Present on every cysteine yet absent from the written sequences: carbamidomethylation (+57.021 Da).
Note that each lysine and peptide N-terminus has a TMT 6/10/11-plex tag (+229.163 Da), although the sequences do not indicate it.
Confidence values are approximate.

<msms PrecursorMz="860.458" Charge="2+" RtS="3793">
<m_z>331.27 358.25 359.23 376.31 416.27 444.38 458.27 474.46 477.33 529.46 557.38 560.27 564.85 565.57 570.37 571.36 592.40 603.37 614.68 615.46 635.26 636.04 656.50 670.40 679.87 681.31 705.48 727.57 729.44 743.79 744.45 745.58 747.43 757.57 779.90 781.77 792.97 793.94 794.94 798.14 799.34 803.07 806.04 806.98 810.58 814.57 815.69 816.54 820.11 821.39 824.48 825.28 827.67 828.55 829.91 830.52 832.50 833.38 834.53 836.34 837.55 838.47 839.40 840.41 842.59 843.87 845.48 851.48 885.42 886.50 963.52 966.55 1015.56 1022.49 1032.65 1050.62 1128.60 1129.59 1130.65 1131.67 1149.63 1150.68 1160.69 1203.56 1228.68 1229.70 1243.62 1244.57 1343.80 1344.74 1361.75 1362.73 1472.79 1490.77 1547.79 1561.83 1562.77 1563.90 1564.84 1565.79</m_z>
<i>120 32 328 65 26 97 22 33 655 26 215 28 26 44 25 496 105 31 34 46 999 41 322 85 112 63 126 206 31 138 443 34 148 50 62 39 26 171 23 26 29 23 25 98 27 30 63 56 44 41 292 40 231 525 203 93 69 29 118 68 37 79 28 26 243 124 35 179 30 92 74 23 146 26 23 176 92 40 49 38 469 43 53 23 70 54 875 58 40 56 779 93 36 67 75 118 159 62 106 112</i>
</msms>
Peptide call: EPDVSEELDTK - very strong, 99%
Elemental formula: C68[13C]8H124N14[15N]2O28
Calculated mass: 1718.8980 Da
Explained intensity: 43%
Bond coverage: 9 of 10
Source protein: Protein mono-ADP-ribosyltransferase PARP14 (PARP14, Q460N5)
Location: 117-127
Taxon: Homo sapiens
Measured neutral mass: 1718.901 Da
Order taken from the database: P2-D3
Peak assignments:
  1243.62 b9
  1361.75 y10
  477.33 y2
  571.36 b3
  1149.63 y8
  359.23 b1
  851.48 p-H2O++
  1050.62 y7
  1015.56 b7
  705.48 y4
  331.27 a1
  834.53 y5
  592.40 y3
  1362.73 y10 isotope
  1128.60 b8
  886.50 b6
  670.40 b4
  963.52 y6
  376.31 y1
  1244.57 b9 isotope
  757.57 b5
  1150.68 y8 isotope
  1343.80 y10-H2O
  1129.59 b8 isotope
  358.25 y1-H2O
  729.44 a5
  1032.65 y7-H2O

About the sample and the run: Sample from Homo sapiens. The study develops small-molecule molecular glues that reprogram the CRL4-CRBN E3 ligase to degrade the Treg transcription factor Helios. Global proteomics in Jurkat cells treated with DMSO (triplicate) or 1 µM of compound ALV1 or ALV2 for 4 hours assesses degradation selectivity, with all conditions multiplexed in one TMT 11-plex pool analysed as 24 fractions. Sample conditions: run type: fraction series; strain: Jurkat; material: cells; health: T-cell acute lymphoblastic leukemia cell line; time: 4 hours; tmt channels: vehicle (DMSO) x3, ALV1 1 µM, ALV2 1 µM; fraction: 9. Peptides were generated by digestion with trypsin. Acquisition: CID on Orbitrap Fusion Lumos. Fragment m/z values are accurate only to about 0.5.